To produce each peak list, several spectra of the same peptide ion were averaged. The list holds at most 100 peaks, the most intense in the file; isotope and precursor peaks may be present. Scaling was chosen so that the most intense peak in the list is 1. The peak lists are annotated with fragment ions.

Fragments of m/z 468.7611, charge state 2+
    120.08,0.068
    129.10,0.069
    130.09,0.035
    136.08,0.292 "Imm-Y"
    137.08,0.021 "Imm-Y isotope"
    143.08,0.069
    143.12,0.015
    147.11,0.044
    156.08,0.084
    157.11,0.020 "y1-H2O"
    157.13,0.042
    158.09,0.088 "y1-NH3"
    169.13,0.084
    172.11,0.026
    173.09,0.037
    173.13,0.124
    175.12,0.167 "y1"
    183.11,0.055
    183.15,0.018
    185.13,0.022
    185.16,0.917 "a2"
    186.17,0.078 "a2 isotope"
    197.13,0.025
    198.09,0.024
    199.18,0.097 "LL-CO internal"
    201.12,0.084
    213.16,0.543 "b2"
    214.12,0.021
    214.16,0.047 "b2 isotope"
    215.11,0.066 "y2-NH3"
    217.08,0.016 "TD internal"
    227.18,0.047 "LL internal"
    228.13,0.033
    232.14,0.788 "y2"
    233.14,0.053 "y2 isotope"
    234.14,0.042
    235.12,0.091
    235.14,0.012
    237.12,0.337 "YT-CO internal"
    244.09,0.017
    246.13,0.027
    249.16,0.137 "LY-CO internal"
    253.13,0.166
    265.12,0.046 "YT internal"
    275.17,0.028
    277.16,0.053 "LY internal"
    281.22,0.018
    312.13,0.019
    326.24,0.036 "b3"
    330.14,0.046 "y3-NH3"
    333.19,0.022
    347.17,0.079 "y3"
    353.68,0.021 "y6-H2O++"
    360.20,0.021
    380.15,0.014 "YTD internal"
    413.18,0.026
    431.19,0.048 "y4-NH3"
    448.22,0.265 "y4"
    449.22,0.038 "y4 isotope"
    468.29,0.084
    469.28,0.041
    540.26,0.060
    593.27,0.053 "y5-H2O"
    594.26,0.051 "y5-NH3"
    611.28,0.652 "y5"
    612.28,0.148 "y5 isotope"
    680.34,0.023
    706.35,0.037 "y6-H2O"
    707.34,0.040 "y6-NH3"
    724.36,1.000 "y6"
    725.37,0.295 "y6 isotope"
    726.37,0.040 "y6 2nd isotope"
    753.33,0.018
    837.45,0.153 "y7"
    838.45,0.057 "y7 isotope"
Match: VLLYTDGR - very high
Molecular formula: C42H69N11O13 | Calculated monoisotopic mass: 935.5076 Da | Share of listed intensity explained: 80% | Protein match: UPF0194 membrane protein YbhG (ybhG, P75777) | Location: 261-268 | Order taken from the database: none

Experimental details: Species sampled: Escherichia coli. Fragmentation technique: HCD.